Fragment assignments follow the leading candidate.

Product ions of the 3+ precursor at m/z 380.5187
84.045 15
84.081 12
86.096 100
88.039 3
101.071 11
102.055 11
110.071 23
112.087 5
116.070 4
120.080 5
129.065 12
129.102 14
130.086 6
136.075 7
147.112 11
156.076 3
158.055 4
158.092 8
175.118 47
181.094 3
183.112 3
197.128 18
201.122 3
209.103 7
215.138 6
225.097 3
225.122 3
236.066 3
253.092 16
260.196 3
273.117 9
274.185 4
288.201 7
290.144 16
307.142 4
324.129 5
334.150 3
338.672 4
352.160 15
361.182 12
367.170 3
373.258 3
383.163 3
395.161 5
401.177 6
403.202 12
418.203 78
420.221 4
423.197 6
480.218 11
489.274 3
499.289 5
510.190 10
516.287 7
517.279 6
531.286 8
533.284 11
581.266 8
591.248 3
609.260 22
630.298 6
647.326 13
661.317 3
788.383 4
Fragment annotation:
m/z 175.118: y1 +R
m/z 290.144: y2 +D
m/z 361.182: y3 +A
m/z 181.094: y3++
m/z 418.203: y4 +G
m/z 531.286: y5 +L
m/z 788.383: y8 +AGE
m/z 352.160: b3 +VDH
m/z 423.197: b4 +A
m/z 480.218: b5 +G
m/z 609.260: b6 +E
m/z 158.092: y1-NH3
m/z 273.117: y2-NH3
m/z 401.177: y4-NH3
m/z 334.150: b3-H2O
m/z 591.248: b6-H2O
m/z 581.266: a6
m/z 101.071: internal-AG-CO
m/z 129.065: internal-AG
m/z 209.103: internal-HA
m/z 225.097: internal-DH-CO
m/z 253.092: internal-DH
m/z 324.129: internal-DHA
m/z 84.045: E-H2O immonium
m/z 86.096: L/I immonium
m/z 88.039: D immonium
m/z 102.055: E immonium
m/z 110.071: H immonium
m/z 112.087: R-NH3 immonium
Candidates, best first:
#1 VDHAGELGADR (confidence 99%)
Chemical formula: C46H74N16O18
Calculated mass: 1138.5367 Da
Bonds covered: 8 of 10
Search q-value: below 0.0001
Taxon: Mytilus edulis
Measured neutral mass: 1138.534 Da
Residues the ladder does not order: V1-H3

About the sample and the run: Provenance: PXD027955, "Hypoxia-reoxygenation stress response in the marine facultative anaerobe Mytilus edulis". Sample species: Mytilus edulis. The sample: material: digestive gland mitochondria; extract: phosphoprotein enrichment; treatment: hypoxia-reoxygenation (10 min anoxia, 15 min reoxygenation). The protease used was trypsin. Spectra from Q Exactive.